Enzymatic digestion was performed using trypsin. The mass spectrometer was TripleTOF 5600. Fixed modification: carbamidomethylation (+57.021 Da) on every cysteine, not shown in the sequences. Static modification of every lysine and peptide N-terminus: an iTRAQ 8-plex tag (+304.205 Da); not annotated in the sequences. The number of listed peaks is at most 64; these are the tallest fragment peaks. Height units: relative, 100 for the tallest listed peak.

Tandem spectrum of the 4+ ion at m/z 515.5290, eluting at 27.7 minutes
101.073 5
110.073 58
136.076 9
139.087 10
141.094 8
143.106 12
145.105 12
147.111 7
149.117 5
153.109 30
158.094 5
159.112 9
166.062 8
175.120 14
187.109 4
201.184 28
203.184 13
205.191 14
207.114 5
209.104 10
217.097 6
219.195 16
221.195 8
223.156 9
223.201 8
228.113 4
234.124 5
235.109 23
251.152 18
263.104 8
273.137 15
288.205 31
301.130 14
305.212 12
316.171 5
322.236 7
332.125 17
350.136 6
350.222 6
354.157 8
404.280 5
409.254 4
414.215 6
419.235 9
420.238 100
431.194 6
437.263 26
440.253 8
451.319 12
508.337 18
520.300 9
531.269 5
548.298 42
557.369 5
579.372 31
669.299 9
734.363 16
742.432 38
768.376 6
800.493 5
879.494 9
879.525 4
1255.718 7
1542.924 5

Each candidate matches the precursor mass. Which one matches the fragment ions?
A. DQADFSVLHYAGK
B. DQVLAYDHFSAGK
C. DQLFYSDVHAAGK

A - DQADFSVLHYAGK. b and y ions matched in the spectrum: 9 for A, 5 for B and 5 for C.

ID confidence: near certain, 99%
Labelled peaks: y1 = 451.319 | y2 = 508.337 | y3 = 579.372 | y4 = 742.432 | y5 = 879.494 | y5^2 = 440.253 | b1 = 420.238 | b2 = 548.298 | b4 = 734.363 | b2-NH3 = 531.269 | a2 = 520.300 | int(SV-CO) = 159.112 | int(SV) = 187.109 | int(FS-H2O) = 217.097 | int(LH-CO) = 223.156 | int(FS) = 235.109 | int(LH) = 251.152 | int(HY) = 301.130 | int(DFS-H2O) = 332.125 | int(DFS) = 350.136 | int(LHY) = 414.215 | Imm-H = 110.073 | Imm-Y = 136.076 | cleaved tag = 305.212